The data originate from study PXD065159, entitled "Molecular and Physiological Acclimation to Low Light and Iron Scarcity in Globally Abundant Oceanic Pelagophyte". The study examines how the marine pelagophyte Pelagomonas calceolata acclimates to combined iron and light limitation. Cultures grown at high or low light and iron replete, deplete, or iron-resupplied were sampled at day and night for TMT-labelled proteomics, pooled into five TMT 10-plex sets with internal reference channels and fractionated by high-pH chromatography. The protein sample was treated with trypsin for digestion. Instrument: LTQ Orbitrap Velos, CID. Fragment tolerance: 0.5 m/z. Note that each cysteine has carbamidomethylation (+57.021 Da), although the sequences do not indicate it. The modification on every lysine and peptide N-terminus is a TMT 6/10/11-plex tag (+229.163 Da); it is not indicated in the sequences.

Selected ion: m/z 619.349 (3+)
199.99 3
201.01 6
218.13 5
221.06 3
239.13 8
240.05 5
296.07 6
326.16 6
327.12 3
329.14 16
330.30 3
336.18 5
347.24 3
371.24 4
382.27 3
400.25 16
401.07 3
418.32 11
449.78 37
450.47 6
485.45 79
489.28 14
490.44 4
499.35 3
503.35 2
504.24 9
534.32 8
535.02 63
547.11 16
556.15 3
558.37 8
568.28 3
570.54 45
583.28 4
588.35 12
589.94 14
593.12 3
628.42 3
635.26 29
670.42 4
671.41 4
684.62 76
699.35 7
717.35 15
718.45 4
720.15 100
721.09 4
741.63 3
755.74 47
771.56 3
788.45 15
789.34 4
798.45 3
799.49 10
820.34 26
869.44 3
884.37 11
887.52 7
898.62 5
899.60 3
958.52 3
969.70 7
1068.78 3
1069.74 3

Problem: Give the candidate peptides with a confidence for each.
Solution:
1. LTNLQVAVAEVAAEQA: very strong

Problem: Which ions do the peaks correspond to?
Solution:
y2 218.13
y3-H2O 329.14
y3 347.24
y4-H2O or b5^2+ 400.25
y4 418.32
b6^2+ 449.78
b7^2+ 485.45
y5 489.28
y5 isotope 490.44
b8^2+ 535.02
b3 558.37
b9^2+ 570.54
y6 588.35
b10^2+ 635.26
b4 671.41
b11^2+ 684.62
y7-H2O 699.35
y7 717.35
y7 isotope 718.45
b12^2+ 720.15
b13^2+ 755.74
y8 788.45
y8 isotope 789.34
b5 799.49
b14^2+ 820.34
y9-H2O 869.44
b15^2+ 884.37
y9 887.52
b6 898.62
b6 isotope 899.60
y10 958.52
b7 969.70
b8 1068.78
b8 isotope 1069.74

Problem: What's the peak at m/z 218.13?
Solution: Ion y2 is the peak at m/z 218.13: the last 2 residues (QA), charge 1+.

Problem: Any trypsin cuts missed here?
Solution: No missed cleavages.

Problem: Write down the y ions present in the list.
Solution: y2, y3, y4, y5, y6, y7, y8, y9 and y10.